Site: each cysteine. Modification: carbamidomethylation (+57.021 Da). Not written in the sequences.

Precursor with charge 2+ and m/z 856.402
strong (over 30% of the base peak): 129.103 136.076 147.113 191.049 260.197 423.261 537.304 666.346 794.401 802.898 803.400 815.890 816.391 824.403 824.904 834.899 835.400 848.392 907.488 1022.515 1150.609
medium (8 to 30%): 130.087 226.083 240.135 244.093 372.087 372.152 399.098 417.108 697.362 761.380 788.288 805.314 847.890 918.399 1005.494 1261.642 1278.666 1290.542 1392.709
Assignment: (+42.01)-M(+15.99)ENQKDLQENYLK picked at isotope +1 (0.80) or (+42.01)-M(+15.99)EN(+0.98)QKDLQENYLK (0.10)
Measured neutral mass: 1710.789 Da (M+1 peak)
Fragment annotation (best match): 129.10 [y1-H2O+] | 130.09 [y1-NH3+] | 136.08 [imm. Y] | 147.11 [y1+] | 226.08 [internal EN-H2O] | 244.09 [internal EN] | 260.20 [y2+] | 372.15 [internal ENQ] | 423.26 [y3+] | 537.30 [y4+] | 666.35 [y5+] | 761.38 [y12++] | 794.40 [y6+] | 907.49 [y7+] | 1005.49 [y8-NH3+] | 1022.52 [y8+] | 1150.61 [y9+] | 1261.64 [y10-NH3+] | 1278.67 [y10+] | 1392.71 [y11+]

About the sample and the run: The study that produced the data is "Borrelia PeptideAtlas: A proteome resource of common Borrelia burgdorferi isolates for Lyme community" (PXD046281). Organism of origin: Borreliella burgdorferi. Recorded for this sample: run type: fraction series; strain: B31-5A4; extract: total proteome, high pH reversed-phase fractionation; fraction: fraction 7.